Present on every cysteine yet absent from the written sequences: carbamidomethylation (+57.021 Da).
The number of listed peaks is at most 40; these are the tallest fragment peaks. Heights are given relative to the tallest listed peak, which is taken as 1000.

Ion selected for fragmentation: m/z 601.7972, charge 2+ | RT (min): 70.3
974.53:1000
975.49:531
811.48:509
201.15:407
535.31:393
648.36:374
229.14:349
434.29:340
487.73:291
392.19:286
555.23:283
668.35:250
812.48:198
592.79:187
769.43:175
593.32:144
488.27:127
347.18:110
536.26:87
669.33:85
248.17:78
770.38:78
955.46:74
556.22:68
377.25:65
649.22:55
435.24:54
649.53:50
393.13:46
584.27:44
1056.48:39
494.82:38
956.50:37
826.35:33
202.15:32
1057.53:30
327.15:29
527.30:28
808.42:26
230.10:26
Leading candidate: DIYYITGETK
Confidence in the match: secure, 99%
Modified residues: none | Formula: C55H83N11O19 | Monoisotopic mass: 1201.5867 Da | Share of listed intensity explained: 91% | Bond coverage: 8 of 9 | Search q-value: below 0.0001
Explained peaks: a2 at 201.15 | b2 at 229.14 | y2 at 248.17 | y3 at 377.25 | b3 at 392.19 | b3 iso1 at 393.13 | y4 at 434.29 | y4 iso1 at 435.24 | y8++ at 487.73 | a4 at 527.30 | y5 at 535.31 | y5 iso1 at 536.26 | b4 at 555.23 | b4 iso1 at 556.22 | prec-H2O++ at 592.79 | y6 at 648.36 | y6 iso1 at 649.22 | b5 at 668.35 | b5 iso1 at 669.33 | b6 at 769.43 | b6 iso1 at 770.38 | b7-H2O at 808.42 | y7 at 811.48 | y7 iso1 at 812.48 | b7 at 826.35 | b8 at 955.46 | y8 at 974.53 | y8 iso1 at 975.49 | b9 at 1056.48 | b9 iso1 at 1057.53

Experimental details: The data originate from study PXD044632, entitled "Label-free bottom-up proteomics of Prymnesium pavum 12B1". Origin (species): Prymnesium parvum. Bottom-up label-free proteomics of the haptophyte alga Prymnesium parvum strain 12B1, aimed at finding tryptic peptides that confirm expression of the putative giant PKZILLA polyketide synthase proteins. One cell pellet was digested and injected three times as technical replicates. Sample details: strain: 12B1; material: lyophilized cell pellet; extract: tryptic peptides (urea/SDS lysate). Proteins were digested with trypsin. The instrument in this experiment was Orbitrap Fusion; ions were fragmented by CID. The fragment scans are low resolution (about ±0.5 m/z).